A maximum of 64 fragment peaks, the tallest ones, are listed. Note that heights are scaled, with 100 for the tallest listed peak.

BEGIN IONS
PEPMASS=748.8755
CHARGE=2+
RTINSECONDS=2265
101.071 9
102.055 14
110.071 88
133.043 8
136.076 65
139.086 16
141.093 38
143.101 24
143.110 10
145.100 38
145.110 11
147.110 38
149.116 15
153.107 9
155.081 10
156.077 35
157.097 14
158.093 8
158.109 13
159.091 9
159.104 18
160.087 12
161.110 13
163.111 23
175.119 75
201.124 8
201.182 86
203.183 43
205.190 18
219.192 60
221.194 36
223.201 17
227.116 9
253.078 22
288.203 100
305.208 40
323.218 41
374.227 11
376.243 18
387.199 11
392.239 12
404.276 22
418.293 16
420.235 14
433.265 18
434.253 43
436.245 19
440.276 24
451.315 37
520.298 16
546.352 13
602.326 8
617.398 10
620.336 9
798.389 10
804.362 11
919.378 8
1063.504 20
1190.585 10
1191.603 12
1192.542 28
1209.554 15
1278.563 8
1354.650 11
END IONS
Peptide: (itraq8)-EWLNSC(cam)DIR [95%]
Mods: an iTRAQ 8-plex tag on the N-terminus and carbamidomethylation on C6; Chemical formula: C57[13C]7H101N18[15N]O20S; Calculated monoisotopic mass: 1495.7396 Da; Explained intensity: 20%; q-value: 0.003; Protein: FACT complex subunit (C7M84_018023, A0A3R7P8T5); Location: 875-883; Organism: Penaeus vannamei; Observed mass: 1495.736 Da; Stretches of unproven order: L3-D7
Fragment assignments:
- y2+, 288.203
- y1+, 175.119
- b1+, 434.253
- y8+, 1063.504
- b7+, 1209.554
- Imm-E, 102.055
- Imm-W, 159.091
- b2+, 620.336
- Imm-C(cam), 133.043
- b2-H2O+, 602.326
- y1-NH3+, 158.093

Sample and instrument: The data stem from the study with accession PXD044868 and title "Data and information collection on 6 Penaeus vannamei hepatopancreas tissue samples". Species: Penaeus vannamei. Recorded for this sample: material: hepatopancreas; treatment: white spot syndrome virus infection; time: 12 h post infection. The proteins had been digested by trypsin. Instrument for these spectra: Q Exactive HF.